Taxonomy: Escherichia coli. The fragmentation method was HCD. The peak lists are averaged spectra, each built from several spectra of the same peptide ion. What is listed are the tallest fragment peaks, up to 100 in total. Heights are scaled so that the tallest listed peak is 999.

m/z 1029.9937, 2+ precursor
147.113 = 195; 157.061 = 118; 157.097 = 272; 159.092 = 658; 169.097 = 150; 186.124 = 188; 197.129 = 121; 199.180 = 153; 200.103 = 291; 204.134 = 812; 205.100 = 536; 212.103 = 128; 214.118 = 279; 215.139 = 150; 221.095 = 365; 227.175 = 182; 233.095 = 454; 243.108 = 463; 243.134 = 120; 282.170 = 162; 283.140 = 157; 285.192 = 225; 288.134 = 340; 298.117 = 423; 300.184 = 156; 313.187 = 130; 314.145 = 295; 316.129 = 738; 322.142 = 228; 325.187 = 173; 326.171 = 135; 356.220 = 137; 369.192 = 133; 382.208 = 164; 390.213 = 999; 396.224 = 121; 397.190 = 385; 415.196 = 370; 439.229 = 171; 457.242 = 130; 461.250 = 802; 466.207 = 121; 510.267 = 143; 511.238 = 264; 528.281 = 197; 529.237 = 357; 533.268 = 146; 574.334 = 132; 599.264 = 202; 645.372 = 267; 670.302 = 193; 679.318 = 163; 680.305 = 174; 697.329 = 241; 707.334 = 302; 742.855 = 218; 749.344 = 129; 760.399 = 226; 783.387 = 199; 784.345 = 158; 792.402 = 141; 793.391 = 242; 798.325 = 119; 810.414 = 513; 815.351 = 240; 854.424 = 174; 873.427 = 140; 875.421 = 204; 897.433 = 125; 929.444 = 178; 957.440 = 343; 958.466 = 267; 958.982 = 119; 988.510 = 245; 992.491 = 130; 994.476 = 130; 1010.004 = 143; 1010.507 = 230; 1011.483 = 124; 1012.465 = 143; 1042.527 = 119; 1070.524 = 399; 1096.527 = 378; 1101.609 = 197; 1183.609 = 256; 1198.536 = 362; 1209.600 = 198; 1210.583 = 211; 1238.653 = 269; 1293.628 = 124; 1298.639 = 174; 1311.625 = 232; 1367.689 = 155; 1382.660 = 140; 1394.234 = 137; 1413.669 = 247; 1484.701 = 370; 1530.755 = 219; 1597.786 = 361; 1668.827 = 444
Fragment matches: y2 at 221.095, y3 at 322.142, y15 at 1530.755, b2 at 316.129, b3 at 415.196, b4 at 529.237, b6 at 697.329, b7 at 810.414, b9 at 1012.465, b11 at 1198.536, b12 at 1311.625, b13 at 1382.660, b2-H2O at 298.117, b3-H2O at 397.190, b6-H2O at 679.318, b6-NH3 at 680.305, b7-H2O at 792.402, b7-NH3 at 793.391, a2 at 288.134, internal-NPA at 283.140, internal-ANQ at 314.145, internal-VNPA at 382.208, internal-NPAI at 396.224, internal-NQIT at 457.242, internal-PAIDSD at 599.264, Imm-W at 159.092
Possible peptides:
- EWVNPAIDSDALANQITMA	99%
Modifications: none
Elemental formula: C89H139N23O31S
Bond coverage: 11 of 18
Source protein: Phenylalanine--tRNA ligase beta subunit (pheT, P07395)
Taxon: Escherichia coli